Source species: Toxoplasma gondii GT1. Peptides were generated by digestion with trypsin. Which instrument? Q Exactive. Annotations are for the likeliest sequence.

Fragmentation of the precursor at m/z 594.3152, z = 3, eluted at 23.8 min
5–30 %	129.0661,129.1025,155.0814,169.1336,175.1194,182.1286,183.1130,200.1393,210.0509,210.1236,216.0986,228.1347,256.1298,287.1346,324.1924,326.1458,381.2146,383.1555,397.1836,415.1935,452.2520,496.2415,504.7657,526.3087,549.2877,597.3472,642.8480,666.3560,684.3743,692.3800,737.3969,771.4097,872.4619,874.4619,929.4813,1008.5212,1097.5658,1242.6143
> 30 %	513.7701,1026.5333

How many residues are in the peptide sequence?
Residue count: 19.

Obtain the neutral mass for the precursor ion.
1779.924 Da, obtained as 3 × (m/z − 1.00728).

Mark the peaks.
175.1194,y1 +R
526.3087,y4 +THL
597.3472,y5 +A
771.4097,y7 +SS
872.4619,y8 +T
929.4813,y9 +G
1026.5333,y10 +P
513.7701,y10 2+
549.2877,y11 2+ +A
228.1347,b2 +QV
684.3743,b8
1097.5658,b13
1008.5212,y10-H2O
504.7657,y10-H2O 2+
210.1236,b2-H2O
324.1924,b3-NH3
381.2146,b4-NH3
452.2520,b5-NH3
666.3560,b8-H2O
737.3969,b9-H2O
200.1393,a2
129.0661,internal GA
155.0814,internal PG
216.0986,internal GAS
256.1298,internal PGT
287.1346,internal ASGA
397.1836,internal SATH

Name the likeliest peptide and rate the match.
* QVLGASGAAPGTSSATHLR (0.99)